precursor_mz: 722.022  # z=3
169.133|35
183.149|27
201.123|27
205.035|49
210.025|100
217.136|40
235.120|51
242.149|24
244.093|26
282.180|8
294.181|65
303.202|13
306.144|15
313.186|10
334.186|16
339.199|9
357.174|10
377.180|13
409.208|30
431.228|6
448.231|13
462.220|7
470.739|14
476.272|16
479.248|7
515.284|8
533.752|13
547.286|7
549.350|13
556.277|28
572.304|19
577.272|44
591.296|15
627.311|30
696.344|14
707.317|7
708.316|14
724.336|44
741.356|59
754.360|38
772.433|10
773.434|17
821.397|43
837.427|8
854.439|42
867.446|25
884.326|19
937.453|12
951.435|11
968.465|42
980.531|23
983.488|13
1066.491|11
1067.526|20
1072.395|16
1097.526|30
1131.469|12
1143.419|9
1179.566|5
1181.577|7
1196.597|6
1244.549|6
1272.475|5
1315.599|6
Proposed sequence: IMPHVNEFVNELNAFDFK
Est. probability: 0.99
Other contenders: none
Mods: none; Calculated monoisotopic mass: 2163.0459 Da; Explained intensity: 45%; Protein: Apolipoprotein B-100 (LOC106571178, A0A1S3M854); Species: Salmo salar; Residues whose order the peaks leave open: I1-H4, V5-E7, F17-K18
Fragment annotation: 294.181 [y2] | 409.208 [y3] | 556.277 [y4] | 627.311 [y5] | 741.356 [y6] | 854.439 [y7] | 983.488 [y8] | 1097.526 [y9] | 1196.597 [y10] | 479.248 [b4] | 821.397 [b7] | 968.465 [b8] | 1067.526 [b9] | 1181.577 [b10] | 591.296 [b10++] | 724.336 [y6-NH3] | 1179.566 [y10-NH3] | 951.435 [b8-NH3] | 217.136 [a2] | 334.186 [internal PHV] | 357.174 [internal NEL] | 448.231 [internal PHVN] | 577.272 [internal PHVNE]

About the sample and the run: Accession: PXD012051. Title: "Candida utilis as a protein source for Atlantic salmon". Taxon: Salmo salar. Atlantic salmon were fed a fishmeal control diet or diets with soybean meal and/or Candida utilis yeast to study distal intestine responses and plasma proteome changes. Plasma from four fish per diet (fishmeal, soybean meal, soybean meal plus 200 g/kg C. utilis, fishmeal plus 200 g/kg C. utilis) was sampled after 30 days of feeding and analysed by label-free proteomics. Sample conditions: material: blood plasma. The protease here was trypsin. Acquisition instrument: Q Exactive.